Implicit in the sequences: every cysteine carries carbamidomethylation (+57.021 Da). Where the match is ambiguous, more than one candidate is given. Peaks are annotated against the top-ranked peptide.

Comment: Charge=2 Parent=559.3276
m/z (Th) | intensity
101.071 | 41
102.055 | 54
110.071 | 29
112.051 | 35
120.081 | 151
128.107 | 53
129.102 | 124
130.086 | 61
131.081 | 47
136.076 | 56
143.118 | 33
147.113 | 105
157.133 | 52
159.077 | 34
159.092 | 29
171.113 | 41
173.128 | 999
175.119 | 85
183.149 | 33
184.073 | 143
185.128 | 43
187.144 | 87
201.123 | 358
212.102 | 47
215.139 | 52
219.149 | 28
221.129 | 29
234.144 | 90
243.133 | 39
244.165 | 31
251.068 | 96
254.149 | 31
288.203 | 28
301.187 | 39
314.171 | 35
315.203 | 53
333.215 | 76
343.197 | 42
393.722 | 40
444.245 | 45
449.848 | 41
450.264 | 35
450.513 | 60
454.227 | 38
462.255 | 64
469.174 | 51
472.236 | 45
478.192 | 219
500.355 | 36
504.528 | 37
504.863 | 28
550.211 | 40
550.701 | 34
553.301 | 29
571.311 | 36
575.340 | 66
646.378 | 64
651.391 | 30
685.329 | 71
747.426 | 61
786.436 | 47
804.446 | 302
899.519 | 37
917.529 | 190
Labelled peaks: {"y1": 147.113, "y2": 234.144, "y3": 333.215, "y4": 462.255, "y5": 575.340, "y6": 646.378, "y7": 747.426, "y8": 804.446, "y9": 917.529, "b2": 201.123, "y1-H2O": 129.102, "y1-NH3": 130.086, "y3-H2O": 315.203, "y4-H2O": 444.245, "y8-H2O": 786.436, "y8-H2O++": 393.722, "y9-H2O": 899.519, "y9-H2O++": 450.264, "a2": 173.128, "internal GT-CO": 131.081, "internal IG-CO": 143.118, "internal AL-CO": 157.133, "internal GT": 159.077, "internal IG": 171.113, "internal AL": 185.128, "internal LE-CO": 215.139, "internal LE": 243.133, "internal ALE": 314.171, "internal IGTA": 343.197, "imm. E": 102.055}
Sequences that fit:
1. SIIGTALEVSK - 0.99
Modified residues: none; Error: +1.4 ppm; Share of listed intensity explained: 64%; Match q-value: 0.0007; Protein match: phosphoglucomutase (alpha-D-glucose-1,6-bisphosphate-dependent) (D9Q98_001983, A0A9D4TVC9); Position in protein: 595-605; Stretches of unproven order: S1-I2

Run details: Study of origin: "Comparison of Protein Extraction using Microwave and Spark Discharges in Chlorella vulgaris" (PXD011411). The sample analysed here came from Chlorella vulgaris. Sample conditions: material: whole cells; treatment: spark discharge; extract: pellet; time: directly processed. The protease used was trypsin. How were the spectra acquired? On Q Exactive, using HCD.